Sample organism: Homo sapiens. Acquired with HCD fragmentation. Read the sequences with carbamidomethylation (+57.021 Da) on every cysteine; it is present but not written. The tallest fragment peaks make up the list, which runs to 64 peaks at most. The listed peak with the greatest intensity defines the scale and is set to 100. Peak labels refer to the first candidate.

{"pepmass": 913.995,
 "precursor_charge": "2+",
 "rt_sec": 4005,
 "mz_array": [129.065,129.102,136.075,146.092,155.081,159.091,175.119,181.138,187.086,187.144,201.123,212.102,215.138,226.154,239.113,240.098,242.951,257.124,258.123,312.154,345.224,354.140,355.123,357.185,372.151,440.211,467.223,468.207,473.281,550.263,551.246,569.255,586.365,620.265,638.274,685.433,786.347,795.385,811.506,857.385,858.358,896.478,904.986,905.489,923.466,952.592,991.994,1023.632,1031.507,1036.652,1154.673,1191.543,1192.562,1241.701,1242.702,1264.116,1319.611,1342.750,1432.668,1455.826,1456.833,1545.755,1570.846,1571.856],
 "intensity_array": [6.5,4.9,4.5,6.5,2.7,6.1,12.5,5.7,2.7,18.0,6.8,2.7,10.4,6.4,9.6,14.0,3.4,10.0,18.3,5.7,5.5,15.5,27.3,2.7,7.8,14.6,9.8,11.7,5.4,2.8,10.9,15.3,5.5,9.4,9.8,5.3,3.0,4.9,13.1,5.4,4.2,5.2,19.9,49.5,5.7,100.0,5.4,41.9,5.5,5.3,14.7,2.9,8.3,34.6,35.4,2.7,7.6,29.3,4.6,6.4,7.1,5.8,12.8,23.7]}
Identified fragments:
mz,ion
175.119,y1 +R
345.224,y3 +AV
473.281,y4 +Q
586.365,y5 +I
685.433,y6 +V
952.592,y9 +PGL
1023.632,y10 +A
1154.673,y11 +M
1241.701,y12 +S
1342.750,y13 +T
1455.826,y14 +L
1570.846,y15 +D
257.124,b2 +QQ
372.151,b3 +D
239.113,b2-H2O
240.098,b2-NH3
354.140,b3-H2O
355.123,b3-NH3
467.223,b4-H2O
468.207,b4-NH3
569.255,b5-NH3
786.347,b7-H2O
857.385,b8-H2O
858.358,b8-NH3
904.986,p-H2O 2+
155.081,int PG
187.144,int LT-CO
215.138,int LT
1242.702,y12 isotope
1456.833,y14 isotope
1571.856,y15 isotope
Suggested sequence: QQDLTSMAPGLVIQAVR [confident, 99%]
PTMs: none
Monoisotopic mass: 1825.9720 Da
Share of listed intensity explained: 67%
Protein: Erlin-2 (ERLIN2, O94905)
Protein positions: 153-169
Residues the ladder does not order: P9-L11, A15-V16